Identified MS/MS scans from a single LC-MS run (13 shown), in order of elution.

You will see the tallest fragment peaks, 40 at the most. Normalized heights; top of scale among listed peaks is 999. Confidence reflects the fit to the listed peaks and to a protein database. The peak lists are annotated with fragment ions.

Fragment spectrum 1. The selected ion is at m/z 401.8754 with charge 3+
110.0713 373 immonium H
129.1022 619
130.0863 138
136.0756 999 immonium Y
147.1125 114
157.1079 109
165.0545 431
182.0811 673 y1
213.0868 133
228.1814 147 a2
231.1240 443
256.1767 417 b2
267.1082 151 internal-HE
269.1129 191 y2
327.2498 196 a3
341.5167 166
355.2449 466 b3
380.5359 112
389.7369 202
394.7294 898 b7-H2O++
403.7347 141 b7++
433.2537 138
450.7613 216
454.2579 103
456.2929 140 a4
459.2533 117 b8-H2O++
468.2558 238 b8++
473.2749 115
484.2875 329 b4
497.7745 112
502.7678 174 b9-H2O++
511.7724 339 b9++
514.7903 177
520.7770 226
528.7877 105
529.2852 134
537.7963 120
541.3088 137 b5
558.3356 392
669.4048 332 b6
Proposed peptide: RVVEGKHESY
Probability: 99%
From protein: Cytohesin-4 (CYTH4, Q9UIA0)
Observed mass: 1202.604 Da
Residues whose order the peaks leave open: R1-V2

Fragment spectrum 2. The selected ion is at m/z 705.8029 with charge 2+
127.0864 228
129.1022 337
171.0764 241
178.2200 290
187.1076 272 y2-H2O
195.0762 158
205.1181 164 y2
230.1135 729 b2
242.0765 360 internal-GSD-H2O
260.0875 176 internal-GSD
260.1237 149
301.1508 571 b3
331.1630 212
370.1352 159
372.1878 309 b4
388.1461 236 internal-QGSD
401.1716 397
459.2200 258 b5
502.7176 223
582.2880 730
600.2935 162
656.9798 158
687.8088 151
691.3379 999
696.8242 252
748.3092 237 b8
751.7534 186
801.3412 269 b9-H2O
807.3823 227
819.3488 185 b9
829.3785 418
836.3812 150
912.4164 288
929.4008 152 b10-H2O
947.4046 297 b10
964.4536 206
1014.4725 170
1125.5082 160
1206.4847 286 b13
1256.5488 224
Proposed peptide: TQAASSDSAQGSDVS
Probability: 99%
From protein: HLA class I histocompatibility antigen, A alpha chain (HLA-A, P04439)
Observed mass: 1409.591 Da
Residues whose order the peaks leave open: T1-Q2, S6-S8, G11-D13, V14-S15

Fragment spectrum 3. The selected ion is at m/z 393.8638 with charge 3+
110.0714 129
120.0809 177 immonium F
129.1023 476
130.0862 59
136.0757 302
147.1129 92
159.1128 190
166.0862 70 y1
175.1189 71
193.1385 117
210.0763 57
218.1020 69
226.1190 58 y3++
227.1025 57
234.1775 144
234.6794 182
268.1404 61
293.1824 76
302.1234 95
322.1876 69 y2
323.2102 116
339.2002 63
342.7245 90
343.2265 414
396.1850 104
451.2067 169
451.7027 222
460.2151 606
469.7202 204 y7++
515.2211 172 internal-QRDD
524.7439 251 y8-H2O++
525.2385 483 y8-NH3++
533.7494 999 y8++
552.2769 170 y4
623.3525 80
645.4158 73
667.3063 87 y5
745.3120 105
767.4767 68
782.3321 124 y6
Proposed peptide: IQRDDTERF
Probability: 99%
From protein: Cytosolic purine 5'-nucleotidase (NT5C2, P49902)
Observed mass: 1178.570 Da
Residues whose order the peaks leave open: none

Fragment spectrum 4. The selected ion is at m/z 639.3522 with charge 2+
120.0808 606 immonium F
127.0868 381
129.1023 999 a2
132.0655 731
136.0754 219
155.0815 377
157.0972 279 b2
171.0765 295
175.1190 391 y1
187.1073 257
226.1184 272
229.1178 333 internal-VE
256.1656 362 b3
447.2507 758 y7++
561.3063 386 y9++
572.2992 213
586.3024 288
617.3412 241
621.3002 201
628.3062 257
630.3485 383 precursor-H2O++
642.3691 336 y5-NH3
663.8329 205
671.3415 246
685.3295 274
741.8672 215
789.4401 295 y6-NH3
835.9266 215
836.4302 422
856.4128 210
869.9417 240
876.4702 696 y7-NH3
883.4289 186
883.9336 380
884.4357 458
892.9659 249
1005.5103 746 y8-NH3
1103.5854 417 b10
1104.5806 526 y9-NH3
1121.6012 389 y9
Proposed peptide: GVVESFTVQRR
Probability: 90%
Observed mass: 1276.690 Da
Residues whose order the peaks leave open: G1-V2, S5-R10

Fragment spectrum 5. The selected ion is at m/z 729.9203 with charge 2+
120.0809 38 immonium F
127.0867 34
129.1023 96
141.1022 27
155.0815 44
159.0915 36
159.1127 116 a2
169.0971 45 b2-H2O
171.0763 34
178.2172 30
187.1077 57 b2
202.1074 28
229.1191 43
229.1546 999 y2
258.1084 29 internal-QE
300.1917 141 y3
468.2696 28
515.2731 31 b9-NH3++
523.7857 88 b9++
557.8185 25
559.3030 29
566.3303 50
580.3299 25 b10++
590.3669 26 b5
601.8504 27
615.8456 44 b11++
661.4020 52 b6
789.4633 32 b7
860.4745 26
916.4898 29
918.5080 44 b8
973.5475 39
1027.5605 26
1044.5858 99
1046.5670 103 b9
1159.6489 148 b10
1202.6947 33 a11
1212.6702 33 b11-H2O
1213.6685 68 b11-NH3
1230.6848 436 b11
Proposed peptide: SVKKFAQEQIAPL
Probability: 99%
From protein: Short/branched chain specific acyl-CoA dehydrogenase, mitochondrial (ACADSB, P45954)
Observed mass: 1457.826 Da
Residues whose order the peaks leave open: S1-V2, K3-F5, P12-L13

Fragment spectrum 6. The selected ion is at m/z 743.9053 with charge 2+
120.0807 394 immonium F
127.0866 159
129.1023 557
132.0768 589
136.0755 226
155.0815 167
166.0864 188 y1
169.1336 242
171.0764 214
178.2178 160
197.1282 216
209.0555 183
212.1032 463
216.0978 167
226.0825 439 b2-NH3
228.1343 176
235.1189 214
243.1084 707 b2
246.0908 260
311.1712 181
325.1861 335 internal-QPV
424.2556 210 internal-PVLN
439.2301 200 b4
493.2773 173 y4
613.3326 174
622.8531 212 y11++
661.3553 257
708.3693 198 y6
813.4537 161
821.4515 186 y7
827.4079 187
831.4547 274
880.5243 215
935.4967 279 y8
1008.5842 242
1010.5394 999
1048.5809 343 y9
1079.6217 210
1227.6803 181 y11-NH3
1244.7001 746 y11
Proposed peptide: NQPVLNITNKQAF
Probability: 99%
From protein: Carbamoyl-phosphate synthase [ammonia], mitochondrial (CPS1, P31327)
Observed mass: 1485.796 Da
Residues whose order the peaks leave open: N1-Q2, P3-V4, T8-N9, K10-A12

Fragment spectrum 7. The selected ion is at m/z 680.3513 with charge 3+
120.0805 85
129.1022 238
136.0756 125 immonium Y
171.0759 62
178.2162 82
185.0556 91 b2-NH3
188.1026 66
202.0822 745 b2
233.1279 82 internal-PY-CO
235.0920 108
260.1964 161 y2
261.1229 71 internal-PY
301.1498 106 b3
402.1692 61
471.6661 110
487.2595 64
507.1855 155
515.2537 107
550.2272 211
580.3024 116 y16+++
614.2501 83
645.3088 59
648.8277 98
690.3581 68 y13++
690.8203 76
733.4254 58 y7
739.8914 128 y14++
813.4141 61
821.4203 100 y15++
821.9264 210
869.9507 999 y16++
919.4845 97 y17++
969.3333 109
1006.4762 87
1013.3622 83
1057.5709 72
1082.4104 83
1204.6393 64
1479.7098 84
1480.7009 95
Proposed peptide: SNVPYVMNRGSTPYGGVKL
Probability: 90%
From protein: Acetyl-CoA acetyltransferase, mitochondrial (ACAT1, P24752)
Observed mass: 2038.032 Da
Residues whose order the peaks leave open: S1-N2, M7-T12, P13-V17, K18-L19

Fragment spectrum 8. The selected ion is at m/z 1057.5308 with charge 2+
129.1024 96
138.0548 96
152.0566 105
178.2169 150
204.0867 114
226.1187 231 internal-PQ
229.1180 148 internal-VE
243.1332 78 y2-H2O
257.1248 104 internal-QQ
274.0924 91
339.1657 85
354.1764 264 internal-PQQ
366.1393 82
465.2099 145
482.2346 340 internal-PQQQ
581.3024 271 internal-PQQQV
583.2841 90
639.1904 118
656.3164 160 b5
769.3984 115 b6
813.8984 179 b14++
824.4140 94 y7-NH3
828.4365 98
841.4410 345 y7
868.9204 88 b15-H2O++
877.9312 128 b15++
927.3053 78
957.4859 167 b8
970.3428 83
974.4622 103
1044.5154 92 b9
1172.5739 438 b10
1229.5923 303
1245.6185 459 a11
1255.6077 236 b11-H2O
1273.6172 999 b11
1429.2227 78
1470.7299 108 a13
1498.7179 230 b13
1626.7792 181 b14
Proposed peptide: SEPWRLSTSQTPQQQVEL
Probability: 99%
From protein: Carnitine O-palmitoyltransferase 1, liver isoform (CPT1A, P50416)
Observed mass: 2113.047 Da
Residues whose order the peaks leave open: S1-R5, S7-T8, P12-Q13, V16-L18

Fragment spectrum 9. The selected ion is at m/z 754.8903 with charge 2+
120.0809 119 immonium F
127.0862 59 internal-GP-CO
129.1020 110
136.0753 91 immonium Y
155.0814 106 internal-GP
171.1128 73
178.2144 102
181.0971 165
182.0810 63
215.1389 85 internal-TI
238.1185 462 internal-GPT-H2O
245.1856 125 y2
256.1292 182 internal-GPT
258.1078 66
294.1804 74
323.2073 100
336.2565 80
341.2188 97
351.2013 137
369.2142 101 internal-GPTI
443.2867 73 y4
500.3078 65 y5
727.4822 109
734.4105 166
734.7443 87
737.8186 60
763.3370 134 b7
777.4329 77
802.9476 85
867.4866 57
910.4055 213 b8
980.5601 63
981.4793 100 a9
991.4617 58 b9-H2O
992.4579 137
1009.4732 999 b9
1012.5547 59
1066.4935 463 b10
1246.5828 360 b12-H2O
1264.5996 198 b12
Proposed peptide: KGYENGNFVGPTII
Probability: 90%
From protein: Methylmalonate-semialdehyde/malonate-semialdehyde dehydrogenase [acylating], mitochondrial (ALDH6A1, Q02252)
Observed mass: 1507.766 Da
Residues whose order the peaks leave open: K1-N7, P11-T12

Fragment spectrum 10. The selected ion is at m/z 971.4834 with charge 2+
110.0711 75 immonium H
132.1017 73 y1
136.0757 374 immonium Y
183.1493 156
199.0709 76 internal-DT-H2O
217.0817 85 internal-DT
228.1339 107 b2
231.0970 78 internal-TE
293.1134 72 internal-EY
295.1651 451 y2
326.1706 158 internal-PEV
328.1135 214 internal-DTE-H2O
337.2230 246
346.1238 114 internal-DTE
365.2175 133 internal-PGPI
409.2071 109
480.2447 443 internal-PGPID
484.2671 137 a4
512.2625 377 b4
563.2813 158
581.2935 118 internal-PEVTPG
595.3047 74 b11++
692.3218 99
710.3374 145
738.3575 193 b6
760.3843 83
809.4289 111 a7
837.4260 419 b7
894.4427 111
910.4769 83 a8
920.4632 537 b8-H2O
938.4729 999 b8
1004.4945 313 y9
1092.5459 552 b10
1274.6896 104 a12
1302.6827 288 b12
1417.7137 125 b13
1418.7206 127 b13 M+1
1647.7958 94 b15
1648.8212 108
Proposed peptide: VQFHPEVTPGPIDTEYL
Probability: 99%
From protein: Carbamoyl-phosphate synthase [ammonia], mitochondrial (CPS1, P31327)
Observed mass: 1940.952 Da
Residues whose order the peaks leave open: V1-Q2, F3-H4, P5-E6, P9-G10, T14-E15

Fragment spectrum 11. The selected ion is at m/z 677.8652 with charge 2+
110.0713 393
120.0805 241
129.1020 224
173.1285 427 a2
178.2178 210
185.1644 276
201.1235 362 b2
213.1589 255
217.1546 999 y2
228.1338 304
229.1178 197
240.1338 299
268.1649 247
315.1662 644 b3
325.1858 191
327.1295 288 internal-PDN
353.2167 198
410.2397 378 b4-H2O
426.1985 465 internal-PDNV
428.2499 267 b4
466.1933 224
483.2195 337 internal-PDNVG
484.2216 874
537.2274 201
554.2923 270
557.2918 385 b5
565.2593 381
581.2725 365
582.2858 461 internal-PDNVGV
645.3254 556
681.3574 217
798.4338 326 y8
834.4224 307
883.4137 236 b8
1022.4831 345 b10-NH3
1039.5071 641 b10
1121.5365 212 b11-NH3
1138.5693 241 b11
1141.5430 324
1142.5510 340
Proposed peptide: SLNLEPDNVGVVV
Probability: 99%
From protein: ATP synthase F(1) complex subunit alpha, mitochondrial (ATP5F1A, P25705)
Observed mass: 1353.716 Da
Residues whose order the peaks leave open: S1-L2, P6-N8, V9-G10

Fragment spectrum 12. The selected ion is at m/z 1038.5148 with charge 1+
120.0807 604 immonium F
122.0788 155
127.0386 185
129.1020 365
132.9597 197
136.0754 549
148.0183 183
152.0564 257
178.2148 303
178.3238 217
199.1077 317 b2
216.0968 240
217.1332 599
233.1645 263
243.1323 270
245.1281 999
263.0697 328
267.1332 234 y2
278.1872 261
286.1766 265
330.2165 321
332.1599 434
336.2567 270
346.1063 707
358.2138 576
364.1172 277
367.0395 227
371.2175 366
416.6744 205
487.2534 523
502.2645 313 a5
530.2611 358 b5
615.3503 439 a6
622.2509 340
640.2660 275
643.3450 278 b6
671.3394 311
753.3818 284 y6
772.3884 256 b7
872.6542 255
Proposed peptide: TPSPFIETF
Probability: 99%
From protein: Glutamate--cysteine ligase catalytic subunit (GCLC, P48506)
Observed mass: 1037.508 Da
Residues whose order the peaks leave open: T1-P2, P4-F5, T8-F9

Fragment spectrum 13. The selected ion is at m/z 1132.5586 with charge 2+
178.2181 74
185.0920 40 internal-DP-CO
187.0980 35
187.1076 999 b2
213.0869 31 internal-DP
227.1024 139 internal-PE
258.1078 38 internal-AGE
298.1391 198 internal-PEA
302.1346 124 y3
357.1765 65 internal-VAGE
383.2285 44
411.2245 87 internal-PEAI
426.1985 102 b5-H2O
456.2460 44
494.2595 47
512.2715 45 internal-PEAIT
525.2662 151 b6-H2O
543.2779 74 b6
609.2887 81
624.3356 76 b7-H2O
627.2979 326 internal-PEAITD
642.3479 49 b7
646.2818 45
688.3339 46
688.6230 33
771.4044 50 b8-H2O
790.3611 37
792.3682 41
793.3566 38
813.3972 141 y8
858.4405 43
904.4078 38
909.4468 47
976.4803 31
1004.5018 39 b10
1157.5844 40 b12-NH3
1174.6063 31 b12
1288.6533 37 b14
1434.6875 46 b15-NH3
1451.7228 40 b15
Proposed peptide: SVAGEVVFNTGLGGYPEAITDPA
Probability: 90%
From protein: Carbamoyl-phosphate synthase [ammonia], mitochondrial (CPS1, P31327)
Observed mass: 2263.103 Da
Residues whose order the peaks leave open: S1-V2, A3-V6, F8-T10, G11-L12, P16-T20, D21-A23

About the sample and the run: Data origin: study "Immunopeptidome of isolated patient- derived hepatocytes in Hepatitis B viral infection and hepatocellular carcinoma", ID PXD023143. Source organism: Homo sapiens. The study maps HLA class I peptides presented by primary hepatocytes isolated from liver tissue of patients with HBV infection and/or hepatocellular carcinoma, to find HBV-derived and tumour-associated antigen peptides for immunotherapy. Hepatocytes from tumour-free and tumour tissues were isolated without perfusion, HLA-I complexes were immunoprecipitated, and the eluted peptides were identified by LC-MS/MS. Sample conditions: extract: HLA-I bound peptides (immunoprecipitation). Note that the peptides were measured with no protease digestion. Tandem mass spectra were obtained on Orbitrap Fusion Lumos by means of HCD fragmentation.